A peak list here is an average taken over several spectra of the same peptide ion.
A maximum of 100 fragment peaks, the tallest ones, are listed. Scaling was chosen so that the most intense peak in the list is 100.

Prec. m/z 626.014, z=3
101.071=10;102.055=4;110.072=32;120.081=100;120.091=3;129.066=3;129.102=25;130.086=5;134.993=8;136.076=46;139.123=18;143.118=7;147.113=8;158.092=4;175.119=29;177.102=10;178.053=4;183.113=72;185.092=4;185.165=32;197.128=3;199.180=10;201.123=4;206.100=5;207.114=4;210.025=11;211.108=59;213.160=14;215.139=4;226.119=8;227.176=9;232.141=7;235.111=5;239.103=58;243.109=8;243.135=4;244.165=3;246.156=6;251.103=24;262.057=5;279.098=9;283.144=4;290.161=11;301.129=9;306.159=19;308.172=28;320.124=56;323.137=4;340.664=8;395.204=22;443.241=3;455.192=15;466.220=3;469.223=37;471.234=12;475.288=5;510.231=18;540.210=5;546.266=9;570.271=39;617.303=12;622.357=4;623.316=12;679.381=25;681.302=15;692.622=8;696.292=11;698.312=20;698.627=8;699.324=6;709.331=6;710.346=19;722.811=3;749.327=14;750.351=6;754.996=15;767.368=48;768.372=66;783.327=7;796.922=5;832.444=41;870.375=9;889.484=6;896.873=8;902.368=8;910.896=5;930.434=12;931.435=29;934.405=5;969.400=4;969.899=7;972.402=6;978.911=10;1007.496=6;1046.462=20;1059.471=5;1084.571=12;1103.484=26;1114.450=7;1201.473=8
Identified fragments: [(147.113, "y1 +K"), (475.288, "y5"), (622.357, "y6 +F"), (679.381, "y7 +G"), (796.922, "y16++"), (832.444, "y17++ +A"), (213.160, "b2 +VI"), (1084.571, "b11"), (129.102, "y1-H2O"), (130.086, "y1-NH3"), (201.123, "y4-NH3++"), (185.165, "a2"), (102.055, "immonium E"), (120.081, "immonium F")]
Best candidate: VIANRVETGSGIGFGATVK
P(correct): 90%
Modifications: none
Theoretical neutral mass: 1875.0214 Da
Matched intensity: 19%
Backbone bonds with an ion: 7 of 18

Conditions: Sample origin: Escherichia coli. The experiment used HCD for fragmentation.